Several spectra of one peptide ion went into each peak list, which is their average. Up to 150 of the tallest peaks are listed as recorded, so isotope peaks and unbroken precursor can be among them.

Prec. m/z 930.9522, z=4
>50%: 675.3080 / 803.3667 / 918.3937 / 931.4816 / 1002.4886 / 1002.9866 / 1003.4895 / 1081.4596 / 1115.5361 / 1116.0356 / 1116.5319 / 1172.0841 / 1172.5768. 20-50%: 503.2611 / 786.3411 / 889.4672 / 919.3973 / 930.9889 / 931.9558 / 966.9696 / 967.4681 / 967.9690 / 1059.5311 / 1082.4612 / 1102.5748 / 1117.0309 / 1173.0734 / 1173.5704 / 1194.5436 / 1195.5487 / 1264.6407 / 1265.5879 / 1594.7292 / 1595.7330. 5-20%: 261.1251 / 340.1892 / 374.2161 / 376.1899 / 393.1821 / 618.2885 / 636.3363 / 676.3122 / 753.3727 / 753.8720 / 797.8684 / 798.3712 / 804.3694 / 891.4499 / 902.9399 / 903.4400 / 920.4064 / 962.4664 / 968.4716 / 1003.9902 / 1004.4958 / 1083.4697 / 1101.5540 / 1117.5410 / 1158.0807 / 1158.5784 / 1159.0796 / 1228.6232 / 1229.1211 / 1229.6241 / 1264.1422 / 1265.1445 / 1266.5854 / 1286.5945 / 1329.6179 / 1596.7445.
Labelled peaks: 340.1892 -> internal PEI, 374.2161 -> y3, 393.1821 -> y7-H2O++, 503.2611 -> y4, 618.2885 -> y5, 636.3363 -> internal PLQAPE, 675.3080 -> y6, 676.3122 -> y6 isotope, 786.3411 -> y7-NH3, 797.8684 -> b12++, 798.3712 -> b12++ isotope, 803.3667 -> y7, 804.3694 -> y7 isotope, 902.9399 -> b14++, 903.4400 -> b14++ isotope, 918.3937 -> y8, 919.3973 -> y8 isotope, 920.4064 -> y8 2nd isotope, 966.9696 -> b15++, 967.4681 -> b15++ isotope, 967.9690 -> b15++ 2nd isotope, 968.4716 -> b15++ 3rd isotope, 1002.4886 -> b16++, 1002.9866 -> b16++ isotope, 1003.4895 -> b16++ 2nd isotope, 1003.9902 -> b16++ 3rd isotope, 1081.4596 -> y9, 1082.4612 -> y9 isotope, 1083.4697 -> y9 2nd isotope, 1115.5361 -> b18++, 1116.0356 -> b18++ isotope, 1116.5319 -> b18++ 2nd isotope, 1117.0309 -> b18++ 3rd isotope, 1172.0841 -> b19++, 1172.5768 -> b19++ isotope, 1173.0734 -> b19++ 2nd isotope, 1173.5704 -> b19++ 3rd isotope, 1194.5436 -> y10, 1195.5487 -> y10 isotope, 1228.6232 -> b20++, 1229.1211 -> b20++ isotope, 1229.6241 -> b20++ 2nd isotope, 1264.1422 -> b21++, 1264.6407 -> b21++ isotope, 1265.1445 -> b21++ 2nd isotope, 1265.5879 -> y11, 1266.5854 -> y11 isotope, 1329.6179 -> b10, 1594.7292 -> b12, 1595.7330 -> b12 isotope, 1596.7445 -> b12 2nd isotope
Peptide candidates: {"GFAWLYQHYYHQPLQAPEIIALYDQGDEQAR": "99%"}
Chemical formula: C173H242N44O49 | Calculated monoisotopic mass: 3719.7797 Da | Organism: Escherichia coli | Residues whose order the peaks leave open: G1-Y10, H11-Q12, P13-L14, P17-E18, Q29-R31

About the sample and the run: The sample originates from Escherichia coli. Fragmented using HCD.